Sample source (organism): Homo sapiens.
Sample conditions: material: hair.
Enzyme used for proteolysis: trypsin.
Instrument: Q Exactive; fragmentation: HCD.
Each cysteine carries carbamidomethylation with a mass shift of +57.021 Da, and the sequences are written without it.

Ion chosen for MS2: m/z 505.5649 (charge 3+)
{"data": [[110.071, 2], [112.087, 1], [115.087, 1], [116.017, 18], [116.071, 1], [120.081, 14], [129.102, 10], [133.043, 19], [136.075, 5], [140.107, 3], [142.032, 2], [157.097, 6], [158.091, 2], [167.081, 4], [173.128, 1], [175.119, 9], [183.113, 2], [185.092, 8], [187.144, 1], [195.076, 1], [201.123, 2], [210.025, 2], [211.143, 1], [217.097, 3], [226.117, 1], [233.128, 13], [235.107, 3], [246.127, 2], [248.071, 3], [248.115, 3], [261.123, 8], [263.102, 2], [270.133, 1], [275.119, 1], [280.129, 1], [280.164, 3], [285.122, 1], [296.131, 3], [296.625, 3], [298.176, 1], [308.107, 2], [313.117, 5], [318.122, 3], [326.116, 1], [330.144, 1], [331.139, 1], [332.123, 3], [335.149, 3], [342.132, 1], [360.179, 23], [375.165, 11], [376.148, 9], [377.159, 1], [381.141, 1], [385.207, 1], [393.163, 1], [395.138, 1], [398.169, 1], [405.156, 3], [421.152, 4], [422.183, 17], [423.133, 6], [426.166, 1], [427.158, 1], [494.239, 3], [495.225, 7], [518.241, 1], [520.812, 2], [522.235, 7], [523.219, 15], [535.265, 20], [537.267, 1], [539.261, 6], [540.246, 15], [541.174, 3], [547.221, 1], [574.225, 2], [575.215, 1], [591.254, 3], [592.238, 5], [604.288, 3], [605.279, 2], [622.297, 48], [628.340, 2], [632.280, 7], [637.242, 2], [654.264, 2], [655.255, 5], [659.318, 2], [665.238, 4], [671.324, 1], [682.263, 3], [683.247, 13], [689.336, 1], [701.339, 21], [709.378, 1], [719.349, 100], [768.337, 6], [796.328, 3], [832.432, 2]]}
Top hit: PYN[Deamidated]FCLPSLSCR (almost certain)
Mods: deamidation on N3 | Chemical formula: C66H99N17O20S2 | Calculated monoisotopic mass: 1513.6694 Da | Precursor mass error: +2.3 ppm | Matched intensity: 72% | Order not shown by the fragments: P1-Y2
Fragment matches: 719.349 = y6; 622.297 = y5; 360.179 = y6^2+; 701.339 = y6-H2O; 535.265 = y4; 133.043 = immonium C(cam); 422.183 = y3; 523.219 = b4; 120.081 = immonium F; 233.128 = a2; 683.247 = b5; 175.119 = y1; 376.148 = b3; 261.123 = b2; 185.092 = int. PS; 495.225 = a4; 423.133 = int. N[Deamidated]FC; 157.097 = int. PS-CO; 768.337 = a6; 136.075 = immonium Y; 655.255 = a5; 167.081 = int. PS-H2O; 665.238 = b5-H2O; 280.164 = int. LPS-H2O; 405.156 = y3-NH3; 318.122 = y2-NH3; 604.288 = y5-H2O; 796.328 = b6; 235.107 = int. N[Deamidated]F-CO; 335.149 = y2; 248.071 = int. SC; 832.432 = y7; 308.107 = int. FC; 201.123 = int. SL; 183.113 = int. SL-H2O; 158.091 = y1-NH3; 263.102 = int. N[Deamidated]F; 173.128 = int. SL-CO; 518.241 = y4-NH3; 426.166 = int. YN[Deamidated]F; 112.087 = immonium R-NH3; 385.207 = int. PSLS; 211.143 = int. LP; 298.176 = int. LPS